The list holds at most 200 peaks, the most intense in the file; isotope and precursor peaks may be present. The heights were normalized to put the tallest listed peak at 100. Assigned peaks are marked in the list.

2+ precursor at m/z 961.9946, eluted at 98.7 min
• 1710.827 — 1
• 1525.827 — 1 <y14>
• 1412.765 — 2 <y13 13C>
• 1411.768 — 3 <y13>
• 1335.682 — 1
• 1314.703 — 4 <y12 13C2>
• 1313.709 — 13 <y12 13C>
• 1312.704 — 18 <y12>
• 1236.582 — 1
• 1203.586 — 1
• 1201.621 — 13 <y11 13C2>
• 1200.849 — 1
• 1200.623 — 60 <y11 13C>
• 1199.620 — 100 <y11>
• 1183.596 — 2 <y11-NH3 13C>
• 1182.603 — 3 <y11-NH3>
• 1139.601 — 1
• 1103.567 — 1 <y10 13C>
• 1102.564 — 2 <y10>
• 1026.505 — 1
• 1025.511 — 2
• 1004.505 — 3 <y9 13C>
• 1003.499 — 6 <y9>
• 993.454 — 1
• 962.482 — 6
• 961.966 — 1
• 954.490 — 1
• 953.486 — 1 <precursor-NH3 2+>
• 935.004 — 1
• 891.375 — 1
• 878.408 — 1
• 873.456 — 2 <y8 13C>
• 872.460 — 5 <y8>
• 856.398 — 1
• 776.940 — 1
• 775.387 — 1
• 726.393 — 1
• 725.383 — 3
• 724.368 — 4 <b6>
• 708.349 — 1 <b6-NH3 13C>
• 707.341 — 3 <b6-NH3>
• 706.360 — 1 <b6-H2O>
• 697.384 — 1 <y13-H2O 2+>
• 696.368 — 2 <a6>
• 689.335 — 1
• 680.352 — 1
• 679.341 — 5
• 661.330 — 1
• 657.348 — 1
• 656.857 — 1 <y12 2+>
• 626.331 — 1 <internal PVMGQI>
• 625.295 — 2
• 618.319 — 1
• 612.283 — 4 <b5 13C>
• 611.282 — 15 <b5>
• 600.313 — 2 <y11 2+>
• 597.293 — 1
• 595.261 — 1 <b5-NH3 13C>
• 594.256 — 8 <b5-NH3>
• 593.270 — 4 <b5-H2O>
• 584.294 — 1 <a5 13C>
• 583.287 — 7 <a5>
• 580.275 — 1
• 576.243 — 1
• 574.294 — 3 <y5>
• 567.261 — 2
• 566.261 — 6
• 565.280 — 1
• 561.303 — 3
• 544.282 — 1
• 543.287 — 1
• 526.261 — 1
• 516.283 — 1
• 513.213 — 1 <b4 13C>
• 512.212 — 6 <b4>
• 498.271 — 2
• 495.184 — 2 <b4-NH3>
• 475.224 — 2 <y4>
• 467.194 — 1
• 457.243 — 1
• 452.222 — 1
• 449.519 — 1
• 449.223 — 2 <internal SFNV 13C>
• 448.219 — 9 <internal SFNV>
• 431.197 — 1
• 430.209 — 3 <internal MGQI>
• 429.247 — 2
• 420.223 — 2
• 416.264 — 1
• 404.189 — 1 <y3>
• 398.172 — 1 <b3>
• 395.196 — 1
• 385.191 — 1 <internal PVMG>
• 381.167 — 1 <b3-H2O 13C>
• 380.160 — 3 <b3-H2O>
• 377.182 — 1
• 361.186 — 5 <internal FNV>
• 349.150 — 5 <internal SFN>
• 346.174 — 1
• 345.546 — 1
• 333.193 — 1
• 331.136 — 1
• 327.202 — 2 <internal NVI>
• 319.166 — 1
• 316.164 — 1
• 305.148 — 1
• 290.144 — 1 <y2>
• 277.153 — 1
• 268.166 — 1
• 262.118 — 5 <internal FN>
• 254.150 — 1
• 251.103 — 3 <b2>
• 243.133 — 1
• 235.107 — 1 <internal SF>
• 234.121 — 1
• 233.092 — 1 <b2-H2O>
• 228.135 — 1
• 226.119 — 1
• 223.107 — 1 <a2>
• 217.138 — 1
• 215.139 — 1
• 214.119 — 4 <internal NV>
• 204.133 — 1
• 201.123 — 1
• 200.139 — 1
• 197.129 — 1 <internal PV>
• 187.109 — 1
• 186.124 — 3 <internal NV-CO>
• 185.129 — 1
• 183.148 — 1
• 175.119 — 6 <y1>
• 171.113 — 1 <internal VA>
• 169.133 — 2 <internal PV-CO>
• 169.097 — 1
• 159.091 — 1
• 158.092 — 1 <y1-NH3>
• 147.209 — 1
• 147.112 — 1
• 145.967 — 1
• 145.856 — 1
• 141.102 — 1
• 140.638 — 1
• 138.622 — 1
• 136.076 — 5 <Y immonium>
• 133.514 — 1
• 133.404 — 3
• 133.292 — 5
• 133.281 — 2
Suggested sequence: YSFNVIPVMGQIVANDR
Confidence: 85%
Close rivals: YSFNVIPVMGQLVANDR (15%)
The sequence fits with Ile and with Leu.
Mods: none; Molecular formula: C86H135N23O25S; Error: +1.4 ppm; Bond coverage: 13 of 16; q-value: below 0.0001; Source protein: Ubiquinone/menaquinone biosynthesis C-methyltransferase UbiE (ubiE, A1BAN1); Precursor neutral mass: 1921.975 Da; Residues the ladder does not order: Y1-S2, G10-I12

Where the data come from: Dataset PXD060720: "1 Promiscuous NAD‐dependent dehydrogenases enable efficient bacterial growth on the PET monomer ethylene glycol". Organism of origin: Paracoccus denitrificans SD1. Conditions of this sample: material: cells. Cleaved with trypsin. Setup: Orbitrap Exploris 480, HCD.